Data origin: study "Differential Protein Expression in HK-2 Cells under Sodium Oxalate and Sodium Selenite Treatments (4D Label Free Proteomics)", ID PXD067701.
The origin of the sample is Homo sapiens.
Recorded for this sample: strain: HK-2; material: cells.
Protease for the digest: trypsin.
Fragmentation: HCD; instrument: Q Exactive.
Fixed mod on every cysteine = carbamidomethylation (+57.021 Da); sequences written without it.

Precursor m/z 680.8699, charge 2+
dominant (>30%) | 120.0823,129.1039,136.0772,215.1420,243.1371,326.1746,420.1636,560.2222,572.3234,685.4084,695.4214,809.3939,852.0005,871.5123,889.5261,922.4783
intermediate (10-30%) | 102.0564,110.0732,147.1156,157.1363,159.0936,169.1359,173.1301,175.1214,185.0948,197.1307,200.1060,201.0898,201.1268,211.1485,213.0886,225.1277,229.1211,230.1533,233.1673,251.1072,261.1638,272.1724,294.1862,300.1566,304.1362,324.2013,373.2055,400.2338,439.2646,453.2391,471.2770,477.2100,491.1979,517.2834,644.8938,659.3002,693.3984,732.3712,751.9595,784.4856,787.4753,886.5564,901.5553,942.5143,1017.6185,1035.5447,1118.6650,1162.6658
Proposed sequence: DPLIIPTDYWK [99%]
Molecular formula: C66H97N13O18
Calculated monoisotopic mass: 1359.7075 Da
Error: +13.1 ppm
Backbone bonds with an ion: 5 of 10
Protein match: Xaa-Pro aminopeptidase 1 (XPNPEP1, Q9NQW7)
Peptide ends: one end was not made by the enzyme
Order taken from the database: D1-P2, P6-W10
Peak annotations: 129.1039 -> y1-H2O, 136.0772 -> immonium Y, 147.1156 -> y1, 159.0936 -> immonium W, 185.0948 -> a2, 213.0886 -> b2, 326.1746 -> b3, 439.2646 -> b4, 809.3939 -> y6, 922.4783 -> y7, 1035.5447 -> y8